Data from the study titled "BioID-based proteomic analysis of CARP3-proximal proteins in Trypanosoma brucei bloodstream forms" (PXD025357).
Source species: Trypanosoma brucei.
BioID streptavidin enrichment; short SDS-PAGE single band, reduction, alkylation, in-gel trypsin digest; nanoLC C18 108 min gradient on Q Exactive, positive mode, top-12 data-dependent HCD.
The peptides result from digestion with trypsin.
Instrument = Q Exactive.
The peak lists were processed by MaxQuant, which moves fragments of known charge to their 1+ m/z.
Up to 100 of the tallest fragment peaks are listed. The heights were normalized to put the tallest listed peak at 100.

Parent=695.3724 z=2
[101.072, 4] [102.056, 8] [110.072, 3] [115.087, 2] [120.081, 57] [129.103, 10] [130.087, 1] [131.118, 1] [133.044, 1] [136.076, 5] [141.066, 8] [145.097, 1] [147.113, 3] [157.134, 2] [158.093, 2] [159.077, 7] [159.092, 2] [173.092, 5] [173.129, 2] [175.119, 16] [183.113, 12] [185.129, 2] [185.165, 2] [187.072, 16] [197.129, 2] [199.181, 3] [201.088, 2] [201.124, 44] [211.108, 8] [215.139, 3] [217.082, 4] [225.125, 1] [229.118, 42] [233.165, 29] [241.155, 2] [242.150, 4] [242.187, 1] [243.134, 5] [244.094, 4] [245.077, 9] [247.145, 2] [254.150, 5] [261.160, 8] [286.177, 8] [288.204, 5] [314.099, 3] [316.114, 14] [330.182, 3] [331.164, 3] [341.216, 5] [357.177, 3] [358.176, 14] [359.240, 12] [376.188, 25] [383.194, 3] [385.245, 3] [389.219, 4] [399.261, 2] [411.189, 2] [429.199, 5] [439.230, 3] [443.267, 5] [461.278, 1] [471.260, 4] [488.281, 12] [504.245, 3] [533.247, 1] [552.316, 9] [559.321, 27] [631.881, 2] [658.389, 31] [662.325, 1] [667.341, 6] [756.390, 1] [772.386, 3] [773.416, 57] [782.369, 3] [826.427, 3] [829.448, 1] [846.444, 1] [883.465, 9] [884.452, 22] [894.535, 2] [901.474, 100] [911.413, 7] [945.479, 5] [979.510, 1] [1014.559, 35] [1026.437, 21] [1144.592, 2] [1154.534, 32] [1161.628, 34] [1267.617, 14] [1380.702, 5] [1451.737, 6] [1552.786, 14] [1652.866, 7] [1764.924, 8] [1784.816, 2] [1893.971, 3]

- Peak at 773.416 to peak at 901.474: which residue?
  Difference 128.058, in line with glutamine (Q) (residue mass 128.059).

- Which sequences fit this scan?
  #1 EVFIQDVAEALR	very strong

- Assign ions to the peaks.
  {"immonium Q": 101.072, "a1": 102.056, "immonium F": 120.081, "int. AL-CO": 157.134, "y1-NH3": 158.093, "int. AE-CO": 173.092, "y1": 175.119, "int. AL": 185.129, "int. AE": 201.088, "a2": 201.124, "b2-H2O": 211.108, "b2": 229.118, "int. FI-CO": 233.165, "int. IQ": 242.150, "int. QD": 244.094, "int. VF": 247.145, "int. FI": 261.160, "y2": 288.204, "int. IQD": 357.177, "b3-H2O": 358.176, "y3": 359.240, "b3": 376.188, "int. FIQ": 389.219, "b4-H2O": 471.260, "y4": 488.281, "int. FIQD": 504.245, "y5": 559.321, "y6": 658.389, "y7-NH3": 756.390, "y7": 773.416, "y8-H2O": 883.465, "b8-H2O": 884.452, "y8": 901.474, "y9": 1014.559, "y10-NH3": 1144.592, "y10": 1161.628}

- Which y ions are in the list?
  y1, y2, y3, y4, y5, y6, y7, y8, y9 and y10.

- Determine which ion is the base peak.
  The m/z 901.474 peak is y8, meaning the last 8 residues (QDVAEALR), charge 1+.